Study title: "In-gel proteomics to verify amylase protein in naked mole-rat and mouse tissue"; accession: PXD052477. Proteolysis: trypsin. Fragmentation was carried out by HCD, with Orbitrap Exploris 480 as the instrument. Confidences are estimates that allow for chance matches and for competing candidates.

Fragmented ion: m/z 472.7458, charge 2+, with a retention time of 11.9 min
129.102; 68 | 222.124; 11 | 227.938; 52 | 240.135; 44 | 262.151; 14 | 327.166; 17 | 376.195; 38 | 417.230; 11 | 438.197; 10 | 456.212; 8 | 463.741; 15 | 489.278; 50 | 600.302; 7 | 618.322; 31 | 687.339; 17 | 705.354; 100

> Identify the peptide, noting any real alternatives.
[Gln->pyro-Glu]-QKSELNSR
Confidence: 99%

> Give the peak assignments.
  222.12 b2-H2O
  240.14 b2
  262.15 y2
  327.17 b3
  376.20 y3
  417.23 y7++
  438.20 b4-H2O
  456.21 b4
  463.74 precursor-H2O++
  489.28 y4
  600.30 y5-H2O
  618.32 y5
  687.34 y6-H2O
  705.35 y6